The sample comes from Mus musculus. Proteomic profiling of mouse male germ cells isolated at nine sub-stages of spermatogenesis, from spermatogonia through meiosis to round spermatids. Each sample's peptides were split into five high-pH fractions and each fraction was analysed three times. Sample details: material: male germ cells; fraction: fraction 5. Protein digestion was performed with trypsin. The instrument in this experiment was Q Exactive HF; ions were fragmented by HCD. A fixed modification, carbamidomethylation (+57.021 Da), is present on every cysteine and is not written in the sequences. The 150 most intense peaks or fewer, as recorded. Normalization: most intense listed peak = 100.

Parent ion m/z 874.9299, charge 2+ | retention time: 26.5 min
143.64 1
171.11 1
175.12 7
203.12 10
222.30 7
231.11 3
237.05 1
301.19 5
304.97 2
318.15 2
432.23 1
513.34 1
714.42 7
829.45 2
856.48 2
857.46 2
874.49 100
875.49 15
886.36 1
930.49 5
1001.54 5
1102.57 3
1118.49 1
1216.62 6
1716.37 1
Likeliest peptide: MVSSQNTATDSNPLKR - 99%
Chemical formula: C70H121N23O27S; Precursor mass error: -4.0 ppm; Share of listed intensity explained: 26%; Backbone bonds with an ion: 10 of 15; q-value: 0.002; Protein match: Transcription initiation factor TFIID subunit 9B (Taf9b, Q6NZA9); Location: 223-238; Species: Mus musculus; Termini: one end was not made by the enzyme; Order not shown by the fragments: M1-V2, S4-Q5, S11-N12, P13-K15
Annotation: y1 175.12 | y4 513.34 | y6 714.42 | y7 829.45 | y8 930.49 | y9 1001.54 | y10 1102.57 | y11 1216.62 | b2 231.11 | b3 318.15 | a2 203.12